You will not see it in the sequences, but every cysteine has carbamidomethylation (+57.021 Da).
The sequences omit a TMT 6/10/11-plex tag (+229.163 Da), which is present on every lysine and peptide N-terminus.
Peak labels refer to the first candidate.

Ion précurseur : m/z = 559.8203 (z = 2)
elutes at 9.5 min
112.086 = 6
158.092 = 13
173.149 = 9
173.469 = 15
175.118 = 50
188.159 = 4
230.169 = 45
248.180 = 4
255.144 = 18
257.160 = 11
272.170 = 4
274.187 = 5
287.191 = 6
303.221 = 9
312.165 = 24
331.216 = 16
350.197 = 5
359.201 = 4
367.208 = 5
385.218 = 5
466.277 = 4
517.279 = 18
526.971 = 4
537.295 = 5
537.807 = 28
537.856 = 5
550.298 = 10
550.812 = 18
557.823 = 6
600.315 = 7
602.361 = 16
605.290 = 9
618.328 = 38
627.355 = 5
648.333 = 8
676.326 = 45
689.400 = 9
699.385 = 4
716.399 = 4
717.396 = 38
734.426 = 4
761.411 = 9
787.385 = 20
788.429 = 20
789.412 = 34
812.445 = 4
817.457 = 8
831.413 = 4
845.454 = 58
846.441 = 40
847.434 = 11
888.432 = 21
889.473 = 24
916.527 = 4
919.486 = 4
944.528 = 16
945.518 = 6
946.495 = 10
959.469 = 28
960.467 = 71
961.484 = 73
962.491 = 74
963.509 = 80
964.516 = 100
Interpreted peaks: 112.086 immonium R-NH3; 158.092 y1-NH3; 175.118 y1; 230.169 intact tag; 257.160 y2-NH3; 274.187 y2; 303.221 a1; 331.216 b1; 385.218 y3-NH3; 517.279 b3; 550.812 prec-H2O^2+; 600.315 b4-H2O; 602.361 y5; 618.328 b4; 689.400 a5; 699.385 b5-H2O; 717.396 b5; 788.429 y7; 817.457 a6; 845.454 b6; 916.527 a7; 944.528 b7
Candidate: TGETVQVR (0.99)
Modifications: only the fixed ones
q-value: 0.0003
Protein match: Clavaminate synthase-like protein (CTHT_0054980, G0SBW0)
Location: 296-303
Organism: Chaetomium thermophilum
Neutral mass: 1117.626 Da
Order taken from the database: G2-E3

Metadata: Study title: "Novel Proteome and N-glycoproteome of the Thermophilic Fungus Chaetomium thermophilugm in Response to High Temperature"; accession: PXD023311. Source species: Thermochaetoides thermophila. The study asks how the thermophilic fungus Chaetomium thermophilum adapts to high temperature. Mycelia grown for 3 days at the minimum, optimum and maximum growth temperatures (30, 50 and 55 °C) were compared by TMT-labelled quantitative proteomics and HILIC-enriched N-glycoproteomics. Proteins were subjected to digestion with trypsin. Instrument used: Q Exactive Plus. Fragmentation used: HCD.